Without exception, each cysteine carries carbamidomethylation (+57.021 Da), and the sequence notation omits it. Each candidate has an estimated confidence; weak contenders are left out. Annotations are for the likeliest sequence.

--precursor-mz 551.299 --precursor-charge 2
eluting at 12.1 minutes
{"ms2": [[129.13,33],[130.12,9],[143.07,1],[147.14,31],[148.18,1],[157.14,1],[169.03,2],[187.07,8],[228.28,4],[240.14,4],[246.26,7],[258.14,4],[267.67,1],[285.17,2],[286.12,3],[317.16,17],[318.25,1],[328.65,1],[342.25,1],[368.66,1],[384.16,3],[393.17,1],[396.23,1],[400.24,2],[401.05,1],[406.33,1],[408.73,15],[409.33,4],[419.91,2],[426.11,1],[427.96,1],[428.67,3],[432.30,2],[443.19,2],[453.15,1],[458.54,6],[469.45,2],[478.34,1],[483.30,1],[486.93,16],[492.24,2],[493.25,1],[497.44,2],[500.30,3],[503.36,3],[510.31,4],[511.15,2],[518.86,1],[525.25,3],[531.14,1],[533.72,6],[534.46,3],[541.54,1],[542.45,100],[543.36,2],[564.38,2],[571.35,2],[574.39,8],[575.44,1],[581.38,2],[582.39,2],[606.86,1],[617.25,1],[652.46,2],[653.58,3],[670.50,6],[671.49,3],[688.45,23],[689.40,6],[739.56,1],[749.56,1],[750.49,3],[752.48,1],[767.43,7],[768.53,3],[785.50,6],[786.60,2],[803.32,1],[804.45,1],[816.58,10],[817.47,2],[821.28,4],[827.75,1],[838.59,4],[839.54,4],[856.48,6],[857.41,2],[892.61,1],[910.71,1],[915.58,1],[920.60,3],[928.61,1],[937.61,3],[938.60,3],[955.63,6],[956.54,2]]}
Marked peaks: 147.14 y1, 246.26 y2, 317.16 y3, 503.36 y5, 574.39 y6, 688.45 y7, 816.58 y8, 408.73 y8²⁺, 486.93 y10²⁺, 187.07 b2, 286.12 b3, 785.50 b8, 856.48 b9, 129.13 y1-H2O, 228.28 y2-H2O, 169.03 b2-H2O, 510.31 b5-H2O, 581.38 b6-H2O, 652.46 b7-H2O, 767.43 b8-H2O, 937.61 b10-H2O, 258.14 a3, 571.35 a6, 542.45 parent-H2O²⁺, 511.15 b5-H2O 13C, 575.44 y6 13C, 689.40 y7 13C, 786.60 b8 13C, 817.47 y8 13C, 857.41 b9 13C
Possible sequences:
1. EGVKNAADAVK: 0.99
Theoretical neutral mass: 1100.5826 Da | Share of listed intensity explained: 69% | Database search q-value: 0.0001 | From protein: CsbD family protein (BK022_12065, A0A1S1P5K7) | Position in protein: 54-64 | Protein's organism: Methylorubrum extorquens | Neutral mass: 1100.583 Da

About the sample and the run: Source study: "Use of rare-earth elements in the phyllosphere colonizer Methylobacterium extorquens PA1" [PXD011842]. The sample analysed here came from Methylorubrum extorquens PA1. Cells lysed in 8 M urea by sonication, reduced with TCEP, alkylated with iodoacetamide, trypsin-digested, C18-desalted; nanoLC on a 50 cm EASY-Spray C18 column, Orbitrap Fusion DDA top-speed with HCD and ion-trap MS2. Experimental condition: strain: PA1; material: bacterial cells; setting: in planta (Arabidopsis thaliana phyllosphere). The proteins underwent trypsin digestion. MS/MS on Orbitrap Fusion, fragmentation by HCD. Fragments were measured at unit resolution, so match them within 0.5 m/z.